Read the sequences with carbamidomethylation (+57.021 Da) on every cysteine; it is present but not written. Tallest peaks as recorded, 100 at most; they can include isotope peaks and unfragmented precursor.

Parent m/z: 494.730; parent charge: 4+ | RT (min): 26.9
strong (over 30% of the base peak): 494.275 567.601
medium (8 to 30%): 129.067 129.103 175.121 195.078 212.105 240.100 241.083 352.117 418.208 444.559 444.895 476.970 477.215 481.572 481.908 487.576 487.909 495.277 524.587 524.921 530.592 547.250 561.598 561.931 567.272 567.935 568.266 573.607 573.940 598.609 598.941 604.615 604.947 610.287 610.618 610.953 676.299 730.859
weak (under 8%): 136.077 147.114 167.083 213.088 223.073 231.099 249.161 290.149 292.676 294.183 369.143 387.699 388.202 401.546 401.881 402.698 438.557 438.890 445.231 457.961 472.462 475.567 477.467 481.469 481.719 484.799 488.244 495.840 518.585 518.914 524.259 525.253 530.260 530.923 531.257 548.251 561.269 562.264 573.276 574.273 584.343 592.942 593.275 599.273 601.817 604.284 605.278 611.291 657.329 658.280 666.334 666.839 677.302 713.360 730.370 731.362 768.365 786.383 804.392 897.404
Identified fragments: 175.121 -> y1+, 290.149 -> y2+, 418.208 -> y3+, 547.250 -> y4+, 676.299 -> y5+, 804.392 -> y6+, 402.698 -> y6++, 601.817 -> y9++, 401.546 -> y9+++, 666.334 -> y10++, 444.559 -> y10+++, 730.859 -> y11++, 487.576 -> y11+++, 530.592 -> y12+++, 573.607 -> y13+++, 477.215 -> b11+++, 658.280 -> y5-H2O+, 786.383 -> y6-H2O+, 657.329 -> y10-H2O++, 240.100 -> b2-H2O+, 241.083 -> b2-NH3+, 369.143 -> b3-H2O+, 401.881 -> y9+++ isotope, 444.895 -> y10+++ isotope, 445.231 -> y10+++ 2nd isotope, 487.909 -> y11+++ isotope, 488.244 -> y11+++ 2nd isotope, 530.923 -> y12+++ isotope, 531.257 -> y12+++ 2nd isotope, 548.251 -> y4+ isotope, 573.940 -> y13+++ isotope, 574.273 -> y13+++ 2nd isotope, 666.839 -> y10++ isotope, 677.302 -> y5+ isotope, 731.362 -> y11++ isotope
Best hit: EQEEQ(deam)ERLEKEEQDR
Estimated confidence: secure
Modified residues: deamidation on Q5
Share of listed intensity explained: 33%
Bonds covered: 11 of 14
Protein match: MAP7 domain-containing protein 2 (MAP7D2, Q96T17)
Protein's organism: Homo sapiens
Measured neutral mass: 1974.891 Da
Order not shown by the fragments: E1-Q2, R7-E9

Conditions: Taxon: Homo sapiens. Enzyme: trypsin. Peptide fragmentation: HCD.